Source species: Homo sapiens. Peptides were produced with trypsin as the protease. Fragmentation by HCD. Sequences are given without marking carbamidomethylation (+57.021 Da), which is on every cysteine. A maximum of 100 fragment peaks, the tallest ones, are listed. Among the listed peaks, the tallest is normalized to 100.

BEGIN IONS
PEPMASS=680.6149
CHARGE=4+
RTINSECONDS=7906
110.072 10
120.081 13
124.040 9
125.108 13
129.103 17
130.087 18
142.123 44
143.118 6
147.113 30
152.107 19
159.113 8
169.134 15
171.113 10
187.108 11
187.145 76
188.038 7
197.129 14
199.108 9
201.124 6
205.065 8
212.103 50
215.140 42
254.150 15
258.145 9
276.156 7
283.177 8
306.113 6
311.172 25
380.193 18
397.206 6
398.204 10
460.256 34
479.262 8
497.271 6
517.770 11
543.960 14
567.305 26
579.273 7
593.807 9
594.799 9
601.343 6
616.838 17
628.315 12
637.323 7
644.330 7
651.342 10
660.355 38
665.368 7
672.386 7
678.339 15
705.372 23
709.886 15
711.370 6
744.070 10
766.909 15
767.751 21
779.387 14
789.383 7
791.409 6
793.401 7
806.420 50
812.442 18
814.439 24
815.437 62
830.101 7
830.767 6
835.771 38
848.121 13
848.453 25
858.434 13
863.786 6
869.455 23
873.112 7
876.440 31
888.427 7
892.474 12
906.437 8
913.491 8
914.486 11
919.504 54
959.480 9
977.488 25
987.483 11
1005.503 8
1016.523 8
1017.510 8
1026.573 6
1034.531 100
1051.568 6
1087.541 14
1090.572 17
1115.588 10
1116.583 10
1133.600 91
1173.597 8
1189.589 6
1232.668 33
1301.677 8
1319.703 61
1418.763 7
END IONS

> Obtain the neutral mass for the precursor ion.
The m/z less the proton mass (1.00728), all multiplied by 4, is 2718.430 Da.

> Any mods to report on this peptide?
Affirmative: acetylation on the N-terminus.

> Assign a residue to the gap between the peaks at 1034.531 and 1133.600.
Here the gap is 99.069, a match for valine (V) with its residue mass of 99.068.

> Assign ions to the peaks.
{"147.113": "y1", "276.156": "y2", "705.372": "y5", "806.420": "y6", "919.504": "y7", "460.256": "y7^2", "1034.531": "y8", "517.770": "y8^2", "1133.600": "y9", "567.305": "y9^2", "1232.668": "y10", "616.838": "y10^2", "1319.703": "y11", "660.355": "y11^2", "1418.763": "y12", "709.886": "y12^2", "766.909": "y13^2", "1116.583": "b10", "1301.677": "b12", "651.342": "b12^2", "815.437": "b22^3", "129.103": "y1-H2O", "130.087": "y1-NH3", "258.145": "y2-H2O", "1016.523": "y8-H2O", "1017.510": "y8-NH3", "1115.588": "y9-H2O", "159.113": "int. VS-CO", "169.134": "int. VP-CO", "171.113": "int. PT-CO", "187.108": "int. VS", "187.145": "int. LT-CO", "197.129": "int. VP", "199.108": "int. PT", "215.140": "int. LT", "120.081": "immonium F"}

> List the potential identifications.
(ac)-LTGMAFRVPTANVSVVDLTCRLEK
Est. probability: 0.99

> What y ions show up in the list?
y1, y2, y5, y6, y7, y8, y9, y10, y11, y12 and y13.